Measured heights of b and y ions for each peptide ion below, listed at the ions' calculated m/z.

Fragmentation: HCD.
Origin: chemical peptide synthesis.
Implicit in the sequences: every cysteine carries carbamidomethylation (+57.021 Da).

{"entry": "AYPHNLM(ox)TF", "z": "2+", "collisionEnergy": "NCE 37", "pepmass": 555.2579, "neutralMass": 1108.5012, "mz_values": [166.086, 267.134, 332.160, 348.677, 414.169, 469.219, 583.262, 696.346, 778.355, 843.382, 875.408, 944.429], "intensity_values": [999, 589, 160, 100, 50, 80, 210, 420, 50, 120, 130, 20], "label": ["y1", "y2", "b3", "b6++", "y3", "b4", "b5", "b6", "y6", "b7", "y7", "b8"]}

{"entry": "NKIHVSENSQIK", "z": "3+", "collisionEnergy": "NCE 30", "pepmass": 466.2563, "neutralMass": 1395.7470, "mz_values": [147.113, 247.148, 260.197, 356.229, 388.255, 403.206, 452.740, 475.287, 493.288, 505.257, 521.270, 577.812, 589.330, 641.859, 718.373, 805.405, 904.473, 1041.532], "intensity_values": [370, 90, 170, 40, 60, 50, 80, 460, 290, 40, 789, 220, 509, 969, 380, 999, 400, 110], "label": ["y1", "b4++", "y2", "b3", "y3", "y7++", "y8++", "y4", "b4", "b9++", "y9++", "y10++", "y5", "y11++", "y6", "y7", "y8", "y9"]}

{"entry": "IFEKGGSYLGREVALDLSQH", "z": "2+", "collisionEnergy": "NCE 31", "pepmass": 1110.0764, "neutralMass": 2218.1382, "mz_values": [156.077, 261.160, 284.135, 371.167, 390.202, 484.251, 575.319, 599.278, 712.362, 719.372, 783.400, 810.941, 851.431, 868.454, 882.468, 915.479, 924.996, 968.512, 980.000, 995.520, 1032.542, 1053.534, 1208.642, 1224.633, 1337.717, 1436.753, 1507.790, 1620.874, 1701.855, 1735.901], "intensity_values": [999, 172, 138, 344, 69, 379, 34, 207, 103, 34, 138, 69, 34, 172, 69, 172, 69, 103, 69, 69, 172, 69, 34, 103, 69, 69, 69, 69, 69, 138], "label": ["y1", "b2", "y2", "y3", "b3", "y4", "b5", "y5", "y6", "b7", "y7", "b15++", "y16++", "b16++", "y8", "y17++", "b17++", "b18++", "y18++", "b9", "b19++", "y19++", "b11", "y11", "y12", "b13", "b14", "b15", "y16", "b16"]}

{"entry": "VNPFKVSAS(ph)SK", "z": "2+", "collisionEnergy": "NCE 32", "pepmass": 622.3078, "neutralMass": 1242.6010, "mz_values": [147.113, 214.119, 234.145, 311.171, 515.752, 559.212, 572.774, 658.281, 685.403, 786.376, 1030.497], "intensity_values": [230, 999, 180, 90, 430, 120, 200, 170, 90, 180, 330], "label": ["y1", "b2", "y2", "b3", "y9++", "y5", "y10++", "y6", "b6", "y7", "y9"]}

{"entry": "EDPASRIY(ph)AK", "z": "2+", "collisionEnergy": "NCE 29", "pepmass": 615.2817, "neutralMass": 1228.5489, "mz_values": [147.113, 218.150, 245.077, 461.180, 493.247, 550.760, 817.397, 888.434, 985.487, 1083.451], "intensity_values": [50, 20, 20, 20, 999, 70, 30, 20, 60, 40], "label": ["y1", "y2", "b2", "y3", "y8++", "y9++", "y6", "y7", "y8", "b9"]}

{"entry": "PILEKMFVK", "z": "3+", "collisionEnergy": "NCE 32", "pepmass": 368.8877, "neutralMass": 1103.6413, "mz_values": [147.113, 197.128, 211.144, 246.181, 324.228, 326.696, 356.707, 391.217, 393.250, 447.760, 453.271, 524.290, 581.366, 652.385, 712.406, 781.428, 859.475, 894.512], "intensity_values": [999, 40, 929, 450, 300, 30, 20, 10, 539, 120, 150, 400, 50, 270, 20, 340, 10, 140], "label": ["y1", "y3++", "b2", "y2", "b3", "y5++", "b6++", "y6++", "y3", "y7++", "b4", "y4", "b5", "y5", "b6", "y6", "b7", "y7"]}

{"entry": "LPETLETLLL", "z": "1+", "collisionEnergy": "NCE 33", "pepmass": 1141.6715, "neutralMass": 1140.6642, "mz_values": [211.144, 245.186, 340.187, 441.234, 554.318, 683.361, 784.409, 897.493, 1010.577], "intensity_values": [250, 80, 270, 999, 250, 310, 410, 180, 80], "label": ["b2", "y2", "b3", "b4", "b5", "b6", "b7", "b8", "b9"]}